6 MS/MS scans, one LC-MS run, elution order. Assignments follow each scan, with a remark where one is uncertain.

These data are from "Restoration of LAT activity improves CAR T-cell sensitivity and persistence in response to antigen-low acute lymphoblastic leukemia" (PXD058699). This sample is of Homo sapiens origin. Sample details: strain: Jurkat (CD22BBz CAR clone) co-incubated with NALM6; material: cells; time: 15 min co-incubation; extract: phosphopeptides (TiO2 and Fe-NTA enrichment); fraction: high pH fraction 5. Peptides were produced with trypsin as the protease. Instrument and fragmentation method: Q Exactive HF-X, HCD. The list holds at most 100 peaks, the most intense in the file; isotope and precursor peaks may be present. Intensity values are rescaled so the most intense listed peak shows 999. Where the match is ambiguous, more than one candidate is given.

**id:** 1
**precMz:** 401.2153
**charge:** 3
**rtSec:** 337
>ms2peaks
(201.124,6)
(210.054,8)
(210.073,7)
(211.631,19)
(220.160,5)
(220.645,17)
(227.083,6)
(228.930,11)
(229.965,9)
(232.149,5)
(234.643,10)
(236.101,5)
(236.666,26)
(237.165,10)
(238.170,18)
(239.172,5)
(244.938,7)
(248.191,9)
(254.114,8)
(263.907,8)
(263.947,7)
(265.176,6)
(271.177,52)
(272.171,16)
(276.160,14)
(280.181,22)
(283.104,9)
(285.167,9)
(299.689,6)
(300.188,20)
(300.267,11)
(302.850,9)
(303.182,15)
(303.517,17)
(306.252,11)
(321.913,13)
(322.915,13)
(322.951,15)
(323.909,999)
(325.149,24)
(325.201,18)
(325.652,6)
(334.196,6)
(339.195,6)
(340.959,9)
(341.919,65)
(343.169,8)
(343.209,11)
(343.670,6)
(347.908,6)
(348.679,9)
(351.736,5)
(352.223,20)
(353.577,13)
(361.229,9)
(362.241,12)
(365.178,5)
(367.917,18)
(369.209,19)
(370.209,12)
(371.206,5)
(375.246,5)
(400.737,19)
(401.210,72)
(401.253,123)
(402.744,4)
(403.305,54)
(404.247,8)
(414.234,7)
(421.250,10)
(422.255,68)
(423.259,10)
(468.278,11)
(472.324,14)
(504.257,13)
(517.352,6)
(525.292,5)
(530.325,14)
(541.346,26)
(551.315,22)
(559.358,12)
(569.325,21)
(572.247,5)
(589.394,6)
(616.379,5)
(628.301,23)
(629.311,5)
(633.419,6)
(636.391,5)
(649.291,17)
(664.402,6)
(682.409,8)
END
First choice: R[Label:13C(6)]HS[Phospho]VTLPSSK[Label:2H(4)]
How sure: fairly confident
Other possibilities: nothing close
Elemental formula: C41[13C]6H79[2H]4N16O18P; Theoretical neutral mass: 1200.6261 Da; Species: Homo sapiens; Observed mass: 1200.624 Da
Peak labels:
| m/z | ion |
|---|---|
| 211.631 | y4^2 |
| 220.160 | y2-H2O |
| 234.643 | b4-H3PO4^2 |
| 238.170 | y2 |
| 239.172 | y2 13C |
| 285.167 | b5-H3PO4^2 |
| 300.188 | b2 |
| 325.149 | b5-H2O^2 |
| 325.201 | y3 |
| 325.652 | b5-H2O^2 13C |
| 369.209 | b3-H3PO4 |
| 404.247 | y4-H2O |
| 422.255 | y4 |
| 423.259 | y4 13C |
| 468.278 | b4-H3PO4 |
| 569.325 | b5-H3PO4 |
| 636.391 | y6 |
| 649.291 | b5-H2O |
| 682.409 | b6-H3PO4 |

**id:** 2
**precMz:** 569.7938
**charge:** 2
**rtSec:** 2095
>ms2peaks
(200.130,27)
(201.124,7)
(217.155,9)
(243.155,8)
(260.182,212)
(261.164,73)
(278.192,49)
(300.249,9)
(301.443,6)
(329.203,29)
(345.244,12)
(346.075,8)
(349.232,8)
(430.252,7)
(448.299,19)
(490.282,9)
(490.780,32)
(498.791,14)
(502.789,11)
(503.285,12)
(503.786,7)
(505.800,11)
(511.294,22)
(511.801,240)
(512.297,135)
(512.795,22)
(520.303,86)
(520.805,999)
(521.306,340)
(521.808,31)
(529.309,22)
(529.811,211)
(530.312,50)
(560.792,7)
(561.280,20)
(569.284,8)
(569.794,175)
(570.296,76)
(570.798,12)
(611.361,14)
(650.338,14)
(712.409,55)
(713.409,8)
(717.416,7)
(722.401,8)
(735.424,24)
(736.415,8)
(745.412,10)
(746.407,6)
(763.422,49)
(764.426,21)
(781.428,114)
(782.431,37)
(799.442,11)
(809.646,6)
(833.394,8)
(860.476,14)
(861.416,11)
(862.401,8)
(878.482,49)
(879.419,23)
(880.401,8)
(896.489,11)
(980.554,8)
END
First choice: R[Label:13C(6)]PS[Phospho]TYGIPR[Label:13C(6)]
How sure: confident
Other possibilities: nothing close
Elemental formula: C34[13C]12H76N15O16P; Theoretical neutral mass: 1137.5735 Da; Species: Homo sapiens; Observed mass: 1137.573 Da
Peak labels:
| m/z | ion |
|---|---|
| 243.155 | b2-NH3 |
| 260.182 | b2 |
| 261.164 | y2-NH3 |
| 278.192 | y2 |
| 329.203 | b3-H3PO4 |
| 430.252 | b4-H3PO4 |
| 448.299 | y4 |
| 520.805 | precursor-H3PO4^2 |
| 521.306 | precursor-H3PO4^2 13C |
| 521.808 | precursor-H3PO4^2 13C2 |
| 560.792 | precursor-H2O^2 |
| 561.280 | precursor-NH3^2 |
| 569.794 | precursor^2 |
| 570.296 | precursor^2 13C |
| 570.798 | precursor^2 13C2 |
| 611.361 | y5 |
| 650.338 | b6-H3PO4 |
| 712.409 | y6 |
| 713.409 | y6 13C |
| 763.422 | b7-H3PO4 |
| 764.426 | b7-H3PO4 13C |
| 781.428 | y7-H3PO4 |
| 782.431 | y7-H3PO4 13C |
| 860.476 | b8-H3PO4 |
| 878.482 | y8-H3PO4 |

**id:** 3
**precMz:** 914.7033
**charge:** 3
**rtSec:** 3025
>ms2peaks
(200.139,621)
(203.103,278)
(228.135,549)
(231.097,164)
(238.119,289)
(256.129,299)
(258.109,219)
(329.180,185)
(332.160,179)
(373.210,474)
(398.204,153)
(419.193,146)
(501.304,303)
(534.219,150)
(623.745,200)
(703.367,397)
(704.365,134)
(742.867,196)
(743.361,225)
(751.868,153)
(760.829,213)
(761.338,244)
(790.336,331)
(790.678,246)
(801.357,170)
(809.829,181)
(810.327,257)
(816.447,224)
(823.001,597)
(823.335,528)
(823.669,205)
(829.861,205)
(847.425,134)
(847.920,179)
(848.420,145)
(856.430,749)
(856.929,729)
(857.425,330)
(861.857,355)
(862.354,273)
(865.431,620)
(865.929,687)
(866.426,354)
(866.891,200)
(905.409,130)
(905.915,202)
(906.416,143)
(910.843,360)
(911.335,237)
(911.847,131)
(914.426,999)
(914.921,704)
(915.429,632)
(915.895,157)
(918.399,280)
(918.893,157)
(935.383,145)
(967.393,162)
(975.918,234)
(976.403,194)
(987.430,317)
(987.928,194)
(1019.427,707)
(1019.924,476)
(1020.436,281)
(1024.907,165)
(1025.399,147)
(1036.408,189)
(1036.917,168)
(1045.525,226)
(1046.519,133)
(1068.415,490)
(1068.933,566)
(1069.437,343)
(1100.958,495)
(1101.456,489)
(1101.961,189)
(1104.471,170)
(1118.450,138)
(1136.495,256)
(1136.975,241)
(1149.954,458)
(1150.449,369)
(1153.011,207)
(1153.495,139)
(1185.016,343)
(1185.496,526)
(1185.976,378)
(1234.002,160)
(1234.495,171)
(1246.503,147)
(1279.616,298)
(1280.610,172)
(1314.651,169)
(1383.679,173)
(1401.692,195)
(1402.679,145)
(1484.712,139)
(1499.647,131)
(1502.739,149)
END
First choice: TSSPAYSDISDAADDGGSDSR[Label:13C(6)]S[Phospho]EGM[Oxidation]R[Label:13C(6)]
How sure: tentative
Other possibilities: TSSPAYSDISDAADDGGSDS[Phospho]R[Label:13C(6)]SEGM[Oxidation]R[Label:13C(6)] - tentative; TSSPAYSDISDAADDGGS[Phospho]DSR[Label:13C(6)]SEGM[Oxidation]R[Label:13C(6)] - doubtful
Species: Homo sapiens; Observed mass: 2741.088 Da
Peak labels under the best match:
| m/z | ion |
|---|---|
| 238.119 | internal SPA-H2O |
| 256.129 | internal SPA |
| 258.109 | b3-H2O |
| 332.160 | internal PAY |
| 419.193 | internal SPAY |
| 534.219 | internal PAYSD |
| 623.745 | y11^2 |
| 760.829 | y15-H3PO4^2 |
| 809.829 | y15^2 |
| 810.327 | y15^2 13C |
| 823.001 | y23^3 |
| 823.335 | y23^3 13C |
| 823.669 | y23^3 13C2 |
| 861.857 | y17-H3PO4^2 |
| 862.354 | y17-H3PO4^2 13C |
| 910.843 | y17^2 |
| 918.399 | y18-H3PO4^2 |
| 918.893 | y18-H3PO4^2 13C |
| 967.393 | y18^2 |
| 975.918 | y19-H3PO4^2 |
| 1019.427 | y20-H3PO4^2 |
| 1019.924 | y20-H3PO4^2 13C |
| 1024.907 | y19^2 |
| 1068.415 | y20^2 |
| 1100.958 | y21-H3PO4^2 |
| 1101.456 | y21-H3PO4^2 13C |
| 1101.961 | y21-H3PO4^2 13C2 |
| 1136.495 | y22-H3PO4^2 |
| 1149.954 | y21^2 |
| 1150.449 | y21^2 13C |
| 1185.016 | y23-H3PO4^2 |
| 1234.002 | y23^2 |
| 1234.495 | y23^2 13C |
| 1246.503 | y11 |

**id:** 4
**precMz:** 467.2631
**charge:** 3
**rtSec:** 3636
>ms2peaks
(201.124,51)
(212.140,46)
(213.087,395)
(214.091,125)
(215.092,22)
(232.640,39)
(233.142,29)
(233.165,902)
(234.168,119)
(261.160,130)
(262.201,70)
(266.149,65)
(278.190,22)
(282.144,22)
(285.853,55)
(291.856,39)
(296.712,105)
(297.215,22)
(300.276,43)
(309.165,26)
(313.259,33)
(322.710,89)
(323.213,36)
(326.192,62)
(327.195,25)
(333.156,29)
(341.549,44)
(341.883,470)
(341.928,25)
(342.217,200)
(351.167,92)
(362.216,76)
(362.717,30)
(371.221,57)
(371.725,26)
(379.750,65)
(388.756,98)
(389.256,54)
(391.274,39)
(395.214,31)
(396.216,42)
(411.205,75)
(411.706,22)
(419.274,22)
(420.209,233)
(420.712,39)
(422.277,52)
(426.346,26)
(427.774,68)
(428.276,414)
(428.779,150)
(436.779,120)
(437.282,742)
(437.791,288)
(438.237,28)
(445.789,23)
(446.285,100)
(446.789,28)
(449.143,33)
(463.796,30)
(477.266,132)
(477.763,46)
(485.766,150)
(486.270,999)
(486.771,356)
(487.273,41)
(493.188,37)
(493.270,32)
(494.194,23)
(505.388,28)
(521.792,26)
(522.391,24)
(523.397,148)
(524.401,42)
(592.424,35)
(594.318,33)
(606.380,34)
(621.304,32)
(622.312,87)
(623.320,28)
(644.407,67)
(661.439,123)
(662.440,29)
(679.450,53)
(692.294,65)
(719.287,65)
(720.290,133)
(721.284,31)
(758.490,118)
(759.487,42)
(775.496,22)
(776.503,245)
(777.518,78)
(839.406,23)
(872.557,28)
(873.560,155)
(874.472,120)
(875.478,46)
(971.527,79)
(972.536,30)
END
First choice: FIPAPPSS[Phospho]PLR[Label:13C(6)]K[Label:2H(4)]
How sure: fairly confident
Other possibilities: nothing close
Elemental formula: C56[13C]6H97[2H]4N16O18P; Theoretical neutral mass: 1398.7670 Da; Species: Homo sapiens; Observed mass: 1398.767 Da
Peak labels:
| m/z | ion |
|---|---|
| 233.165 | a2 |
| 234.168 | a2 13C |
| 261.160 | b2 |
| 262.201 | y4^2 |
| 266.149 | internal PAP |
| 282.144 | internal PPS |
| 296.712 | y5-H3PO4^2 |
| 297.215 | y5-H3PO4^2 13C |
| 313.259 | y2 |
| 388.756 | y7-H3PO4^2 |
| 389.256 | y7-H3PO4^2 13C |
| 426.346 | y3 |
| 437.282 | y8-H3PO4^2 |
| 449.143 | internal PPSS[Phospho] |
| 477.266 | y8-H2O^2 |
| 477.763 | y8-H2O^2 13C |
| 486.270 | y8^2 |
| 486.771 | y8^2 13C |
| 487.273 | y8^2 13C2 |
| 505.388 | y4-H2O |
| 521.792 | y9^2 |
| 523.397 | y4 |
| 524.401 | y4 13C |
| 592.424 | y5-H3PO4 |
| 679.450 | y6-H3PO4 |
| 776.503 | y7-H3PO4 |
| 873.560 | y8-H3PO4 |
| 874.472 | y7 |
| 875.478 | y7 13C |
| 971.527 | y8 |
| 972.536 | y8 13C |

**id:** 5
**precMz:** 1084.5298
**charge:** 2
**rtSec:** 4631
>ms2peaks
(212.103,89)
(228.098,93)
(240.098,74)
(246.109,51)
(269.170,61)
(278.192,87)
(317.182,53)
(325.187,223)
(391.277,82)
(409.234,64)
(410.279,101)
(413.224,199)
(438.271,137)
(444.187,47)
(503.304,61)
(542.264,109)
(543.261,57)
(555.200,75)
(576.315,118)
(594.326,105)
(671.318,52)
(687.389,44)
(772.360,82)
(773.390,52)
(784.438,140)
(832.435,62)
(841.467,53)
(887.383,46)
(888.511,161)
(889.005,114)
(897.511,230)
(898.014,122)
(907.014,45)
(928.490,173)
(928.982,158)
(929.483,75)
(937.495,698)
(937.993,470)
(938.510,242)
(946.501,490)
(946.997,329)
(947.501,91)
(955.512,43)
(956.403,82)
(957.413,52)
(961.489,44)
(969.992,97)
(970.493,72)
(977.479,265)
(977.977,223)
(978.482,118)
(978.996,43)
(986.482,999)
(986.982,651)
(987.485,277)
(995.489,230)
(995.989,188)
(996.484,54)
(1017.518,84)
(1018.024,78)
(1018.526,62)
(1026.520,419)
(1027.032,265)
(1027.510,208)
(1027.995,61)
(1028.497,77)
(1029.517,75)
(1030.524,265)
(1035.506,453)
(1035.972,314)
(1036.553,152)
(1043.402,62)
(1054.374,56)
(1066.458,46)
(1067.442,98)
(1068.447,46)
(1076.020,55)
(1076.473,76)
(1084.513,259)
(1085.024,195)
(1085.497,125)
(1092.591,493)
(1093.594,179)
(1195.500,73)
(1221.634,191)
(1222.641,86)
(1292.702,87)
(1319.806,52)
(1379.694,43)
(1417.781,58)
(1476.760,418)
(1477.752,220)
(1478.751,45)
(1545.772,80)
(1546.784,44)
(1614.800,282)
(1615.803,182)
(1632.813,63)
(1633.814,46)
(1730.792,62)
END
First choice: LPNLSS[Phospho]PSAEGPPGPPSGPAPR[Label:13C(6)]
How sure: fairly confident
Other possibilities: nothing close
Elemental formula: C85[13C]6H145N26O33P; Theoretical neutral mass: 2167.0406 Da; Species: Homo sapiens; Observed mass: 2167.045 Da
Peak labels:
| m/z | ion |
|---|---|
| 278.192 | y2 |
| 325.187 | b3 |
| 410.279 | a4 |
| 438.271 | b4 |
| 503.304 | y5 |
| 594.326 | b6-H3PO4 |
| 687.389 | y7 |
| 773.390 | y17-H3PO4^2 |
| 784.438 | y8 |
| 841.467 | y9 |
| 938.510 | y10 |
| 1027.995 | y21^2 |
| 1028.497 | y21^2 13C |
| 1035.506 | b11-H3PO4 |
| 1076.020 | precursor-NH3^2 |
| 1076.473 | b10 |
| 1092.591 | y12 |
| 1093.594 | y12 13C |
| 1221.634 | y13 |
| 1222.641 | y13 13C |
| 1379.694 | y15 |
| 1476.760 | y16 |
| 1477.752 | y16 13C |
| 1478.751 | y16 13C2 |
| 1545.772 | y17-H3PO4 |
| 1546.784 | y17-H3PO4 13C |
| 1632.813 | y18-H3PO4 |
| 1633.814 | y18-H3PO4 13C |
| 1730.792 | y18 |

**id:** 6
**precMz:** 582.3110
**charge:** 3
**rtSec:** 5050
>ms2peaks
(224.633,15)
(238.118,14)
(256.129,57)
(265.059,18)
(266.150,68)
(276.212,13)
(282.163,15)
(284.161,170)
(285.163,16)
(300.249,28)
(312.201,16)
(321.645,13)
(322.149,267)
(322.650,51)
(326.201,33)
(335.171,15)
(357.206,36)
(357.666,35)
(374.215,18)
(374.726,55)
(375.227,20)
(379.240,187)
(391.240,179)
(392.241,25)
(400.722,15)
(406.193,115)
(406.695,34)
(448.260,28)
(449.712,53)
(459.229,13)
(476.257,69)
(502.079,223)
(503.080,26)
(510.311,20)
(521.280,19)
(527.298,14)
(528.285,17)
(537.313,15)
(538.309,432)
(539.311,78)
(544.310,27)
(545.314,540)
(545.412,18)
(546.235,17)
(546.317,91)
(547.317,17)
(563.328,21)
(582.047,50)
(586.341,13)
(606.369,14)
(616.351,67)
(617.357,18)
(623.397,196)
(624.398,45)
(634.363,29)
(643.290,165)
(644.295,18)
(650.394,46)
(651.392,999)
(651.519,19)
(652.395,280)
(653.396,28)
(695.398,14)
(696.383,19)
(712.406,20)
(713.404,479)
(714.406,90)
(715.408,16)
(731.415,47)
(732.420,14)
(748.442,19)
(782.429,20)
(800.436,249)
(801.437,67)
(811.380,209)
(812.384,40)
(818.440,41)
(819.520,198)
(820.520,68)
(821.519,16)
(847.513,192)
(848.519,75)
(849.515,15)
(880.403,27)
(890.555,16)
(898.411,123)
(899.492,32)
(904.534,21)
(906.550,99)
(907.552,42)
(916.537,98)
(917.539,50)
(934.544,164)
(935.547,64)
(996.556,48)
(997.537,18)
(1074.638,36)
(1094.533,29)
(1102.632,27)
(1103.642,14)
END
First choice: R[Label:13C(6)]IDFIPVSPAPS[Phospho]PTR[Label:13C(6)]
How sure: confident
Other possibilities: nothing close
Elemental formula: C63[13C]12H122N21O24P; Theoretical neutral mass: 1743.9112 Da; Species: Homo sapiens; Observed mass: 1743.911 Da
Peak labels:
| m/z | ion |
|---|---|
| 224.633 | y4-H3PO4^2 |
| 238.118 | internal SPA-H2O |
| 256.129 | internal SPA |
| 265.059 | internal PS[Phospho] |
| 266.150 | internal PAP |
| 276.212 | b2 |
| 284.161 | internal PVS |
| 285.163 | internal PVS 13C |
| 322.149 | y5^2 |
| 322.650 | y5^2 13C |
| 326.201 | b5^2 |
| 357.206 | y7-H3PO4^2 |
| 357.666 | y6^2 |
| 374.215 | b3-NH3 |
| 374.726 | b6^2 |
| 375.227 | b6^2 13C |
| 379.240 | y3 |
| 391.240 | b3 |
| 392.241 | b3 13C |
| 400.722 | y8-H3PO4^2 |
| 406.193 | y7^2 |
| 406.695 | y7^2 13C |
| 448.260 | y4-H3PO4 |
| 449.712 | y8^2 |
| 510.311 | a4 |
| 521.280 | b4-NH3 |
| 538.309 | b4 |
| 539.311 | b4 13C |
| 545.314 | y5-H3PO4 |
| 546.235 | y4 |
| 546.317 | y5-H3PO4 13C |
| 547.317 | y5-H3PO4 13C2 |
| 616.351 | y6-H3PO4 |
| 617.357 | y6-H3PO4 13C |
| 623.397 | a5 |
| 624.398 | a5 13C |
| 634.363 | b5-NH3 |
| 643.290 | y5 |
| 644.295 | y5 13C |
| 651.392 | b5 |
| 652.395 | b5 13C |
| 653.396 | b5 13C2 |
| 713.404 | y7-H3PO4 |
| 714.406 | y7-H3PO4 13C |
| 715.408 | y7-H3PO4 13C2 |
| 731.415 | b6-NH3 |
| 732.420 | b6-NH3 13C |
| 748.442 | b6 |
| 800.436 | y8-H3PO4 |
| 801.437 | y8-H3PO4 13C |
| 811.380 | y7 |
| 812.384 | y7 13C |
| 819.520 | a7 |
| 820.520 | a7 13C |
| 821.519 | a7 13C2 |
| 847.513 | b7 |
| 848.519 | b7 13C |
| 849.515 | b7 13C2 |
| 880.403 | y8-H2O |
| 898.411 | y8 |
| 906.550 | a8 |
| 907.552 | a8 13C |
| 916.537 | b8-H2O |
| 917.539 | b8-H2O 13C |
| 934.544 | b8 |
| 935.547 | b8 13C |
| 996.556 | y10-H3PO4 |
| 1074.638 | a10 |
| 1094.533 | y10 |
| 1102.632 | b10 |
| 1103.642 | b10 13C |